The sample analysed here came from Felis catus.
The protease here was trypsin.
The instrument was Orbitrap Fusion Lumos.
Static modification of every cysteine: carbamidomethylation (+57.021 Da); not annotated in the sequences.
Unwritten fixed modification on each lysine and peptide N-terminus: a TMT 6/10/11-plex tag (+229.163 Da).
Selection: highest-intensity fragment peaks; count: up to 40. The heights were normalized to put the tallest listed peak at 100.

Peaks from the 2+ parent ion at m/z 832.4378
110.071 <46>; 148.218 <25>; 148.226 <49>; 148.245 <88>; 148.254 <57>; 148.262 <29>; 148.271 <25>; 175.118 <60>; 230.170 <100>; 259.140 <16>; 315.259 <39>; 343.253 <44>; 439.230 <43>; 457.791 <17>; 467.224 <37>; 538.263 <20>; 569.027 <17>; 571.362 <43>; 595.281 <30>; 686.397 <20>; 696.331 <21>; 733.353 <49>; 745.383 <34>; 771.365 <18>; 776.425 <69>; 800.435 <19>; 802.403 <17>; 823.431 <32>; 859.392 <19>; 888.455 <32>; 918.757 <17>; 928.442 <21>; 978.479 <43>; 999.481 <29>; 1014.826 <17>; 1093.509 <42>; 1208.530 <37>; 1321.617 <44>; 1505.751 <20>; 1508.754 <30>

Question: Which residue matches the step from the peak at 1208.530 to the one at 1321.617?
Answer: Gap of 113.087 observed, consistent with residue mass 113.084 for leucine or isoleucine (L/I).

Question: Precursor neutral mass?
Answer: Neutral mass = 2 × (m/z − 1.00728) = 1662.861 Da.

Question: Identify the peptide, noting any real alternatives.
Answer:
1. ILDDSDSNLSVTR - very high, 99%

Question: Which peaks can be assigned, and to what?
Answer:
* 175.118 = y1 +R
* 776.425 = y7
* 978.479 = y9 +SD
* 1093.509 = y10 +D
* 1208.530 = y11 +D
* 1321.617 = y12 +L
* 343.253 = b1 +I
* 571.362 = b3 +LD
* 686.397 = b4 +D
* 888.455 = b6 +SD
* 259.140 = y2-NH3
* 315.259 = a1
* 823.431 = precursor-H2O++
* 230.170 = intact tag

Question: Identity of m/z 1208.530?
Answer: The annotation at m/z 1208.530 is y11, which stands for the last 11 residues (DDSDSNLSVTR), charge 1+.

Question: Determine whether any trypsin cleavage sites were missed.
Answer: Zero.

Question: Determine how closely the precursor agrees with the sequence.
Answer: Theoretical m/z = 832.4386, thus error = -1.0 ppm.

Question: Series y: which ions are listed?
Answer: y1, y7, y9, y10, y11 and y12.